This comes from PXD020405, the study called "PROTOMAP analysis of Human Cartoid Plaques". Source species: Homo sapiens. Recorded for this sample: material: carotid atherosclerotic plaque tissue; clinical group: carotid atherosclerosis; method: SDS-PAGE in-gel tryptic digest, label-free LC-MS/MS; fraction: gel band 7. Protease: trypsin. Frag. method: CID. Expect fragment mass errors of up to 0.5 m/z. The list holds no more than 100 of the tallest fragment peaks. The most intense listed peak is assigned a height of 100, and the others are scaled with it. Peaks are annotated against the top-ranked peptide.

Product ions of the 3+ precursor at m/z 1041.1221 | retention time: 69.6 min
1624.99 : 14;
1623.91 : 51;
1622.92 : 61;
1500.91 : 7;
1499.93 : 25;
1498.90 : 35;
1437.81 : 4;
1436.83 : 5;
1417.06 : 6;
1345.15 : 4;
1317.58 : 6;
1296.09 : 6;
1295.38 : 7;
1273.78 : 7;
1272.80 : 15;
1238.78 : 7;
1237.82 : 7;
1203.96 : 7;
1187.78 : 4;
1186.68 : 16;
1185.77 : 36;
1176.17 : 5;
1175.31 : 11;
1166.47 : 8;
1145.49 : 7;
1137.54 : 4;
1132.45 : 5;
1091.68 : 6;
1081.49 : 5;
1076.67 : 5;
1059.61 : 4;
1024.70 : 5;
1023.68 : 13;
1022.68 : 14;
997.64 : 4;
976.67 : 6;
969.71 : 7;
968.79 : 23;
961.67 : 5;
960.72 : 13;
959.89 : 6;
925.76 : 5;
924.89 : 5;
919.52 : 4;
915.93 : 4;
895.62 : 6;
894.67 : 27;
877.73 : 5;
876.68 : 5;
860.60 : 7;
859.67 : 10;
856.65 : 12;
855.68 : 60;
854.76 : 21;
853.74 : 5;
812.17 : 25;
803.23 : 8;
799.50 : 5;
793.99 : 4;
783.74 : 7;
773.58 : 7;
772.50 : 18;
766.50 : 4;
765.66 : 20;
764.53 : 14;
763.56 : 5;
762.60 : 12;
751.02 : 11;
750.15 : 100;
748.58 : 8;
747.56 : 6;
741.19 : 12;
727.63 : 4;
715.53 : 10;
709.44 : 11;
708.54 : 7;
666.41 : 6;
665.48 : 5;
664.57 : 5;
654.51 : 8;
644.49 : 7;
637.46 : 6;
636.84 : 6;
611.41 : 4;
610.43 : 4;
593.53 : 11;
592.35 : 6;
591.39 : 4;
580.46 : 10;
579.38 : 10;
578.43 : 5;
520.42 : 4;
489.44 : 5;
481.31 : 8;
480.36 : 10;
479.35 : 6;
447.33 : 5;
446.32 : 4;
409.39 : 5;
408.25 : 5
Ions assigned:
489.44,y4
715.53,y6
772.50,y7
859.67,y8
960.72,y9
1185.77,y11
593.53,y11++
1272.80,y12
1498.90,y14
750.15,y14++
741.19,y14-H2O++
773.58,y7 isotope
860.60,y8 isotope
961.67,y9 isotope
1186.68,y11 isotope
1273.78,y12 isotope
1499.93,y14 isotope
Peptide: SSEEVDGQHPAQ[Deamidated]EEVPESPQTSGPEAENR (likely, 80%); else SSEEVDGQHPAQEEVPESPQ[Deamidated]TSGPEAENR (long shot, 5%); else SSEEVDGQ[Deamidated]HPAQEEVPESPQTSGPEAENR (long shot, 5%)
The doubt is over which residue is modified.
Protein: CapZ-interacting protein (RCSD1, Q6JBY9)